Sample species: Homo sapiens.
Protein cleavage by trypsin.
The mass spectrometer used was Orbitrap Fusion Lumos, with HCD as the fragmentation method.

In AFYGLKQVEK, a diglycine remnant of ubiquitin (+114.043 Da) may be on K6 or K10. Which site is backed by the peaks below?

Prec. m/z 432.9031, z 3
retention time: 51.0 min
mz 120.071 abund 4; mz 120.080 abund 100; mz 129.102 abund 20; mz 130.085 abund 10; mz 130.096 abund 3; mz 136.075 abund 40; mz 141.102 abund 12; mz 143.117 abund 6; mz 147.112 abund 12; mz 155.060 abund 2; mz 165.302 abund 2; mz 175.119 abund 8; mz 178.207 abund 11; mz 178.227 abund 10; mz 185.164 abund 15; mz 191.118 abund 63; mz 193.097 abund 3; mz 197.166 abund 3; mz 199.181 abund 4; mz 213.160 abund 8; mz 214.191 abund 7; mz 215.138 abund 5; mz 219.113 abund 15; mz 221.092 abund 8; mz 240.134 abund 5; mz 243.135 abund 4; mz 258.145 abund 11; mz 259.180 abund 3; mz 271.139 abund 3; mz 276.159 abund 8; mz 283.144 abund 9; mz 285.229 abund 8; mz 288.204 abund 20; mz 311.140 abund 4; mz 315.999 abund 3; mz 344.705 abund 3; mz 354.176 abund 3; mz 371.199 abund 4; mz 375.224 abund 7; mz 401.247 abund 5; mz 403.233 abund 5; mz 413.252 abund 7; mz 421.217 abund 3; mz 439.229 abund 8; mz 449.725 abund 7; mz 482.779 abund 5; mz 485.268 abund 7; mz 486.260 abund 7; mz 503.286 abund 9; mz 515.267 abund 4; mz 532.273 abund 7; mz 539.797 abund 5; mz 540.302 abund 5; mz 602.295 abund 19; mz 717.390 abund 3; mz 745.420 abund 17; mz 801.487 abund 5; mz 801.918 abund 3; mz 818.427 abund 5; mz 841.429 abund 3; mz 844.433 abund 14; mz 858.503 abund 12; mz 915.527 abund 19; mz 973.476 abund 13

Ion(s) y1 at 147.112, y2 at 276.159 and y4 at 503.286: match for K6, no match for K10. With the modification at K6, the peptide reads AFYGLK[+114.0429]QVEK.

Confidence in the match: 0.99
Peak labels: 120.080 is imm F; 191.118 is a2; 136.075 is imm Y; 129.102 is y1-H2O; 915.527 is y7; 745.420 is y5; 219.113 is b2; 147.112 is y1; 858.503 is y6; 258.145 is y2-H2O; 130.085 is y1-NH3; 503.286 is y4; 283.144 is internal FY-CO; 276.159 is y2; 221.092 is internal YG; 486.260 is y4-NH3; 375.224 is y3; 485.268 is y4-H2O; 413.252 is internal GLK[+114.0429]; 540.302 is y8++ isotope; 539.797 is y8++; 243.135 is y4-H2O++; 311.140 is internal FY; 354.176 is a3; 193.097 is internal YG-CO